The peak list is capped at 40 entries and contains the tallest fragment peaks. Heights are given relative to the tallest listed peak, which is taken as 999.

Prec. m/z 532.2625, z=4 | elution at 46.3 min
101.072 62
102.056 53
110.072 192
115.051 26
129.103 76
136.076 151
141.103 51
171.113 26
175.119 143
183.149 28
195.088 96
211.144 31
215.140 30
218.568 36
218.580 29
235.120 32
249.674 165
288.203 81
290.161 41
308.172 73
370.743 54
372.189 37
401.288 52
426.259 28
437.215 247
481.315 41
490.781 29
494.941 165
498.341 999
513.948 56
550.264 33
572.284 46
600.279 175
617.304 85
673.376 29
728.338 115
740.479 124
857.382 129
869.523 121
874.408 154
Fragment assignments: 175.12 (y1), 102.06 (E immonium), 110.07 (H immonium), 136.08 (Y immonium)
Possible identities:
#1 DNTDLIYPHPNASAEK(+114.04)AR, about even, 45%
Measured neutral mass: 2125.021 Da

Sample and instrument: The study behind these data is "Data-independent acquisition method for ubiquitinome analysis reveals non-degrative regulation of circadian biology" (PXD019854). Sample: Homo sapiens. Lysis in SDC buffer, reduction/alkylation, trypsin/LysC digestion; basic reversed-phase fractionation into 96 fractions concatenated into pools; K-ε-GG antibody diGly enrichment; nanoLC (50 cm C18) on Q Exactive HF-X, DDA Top12 HCD for library. Protease for the digest: trypsin. Fragmented by HCD.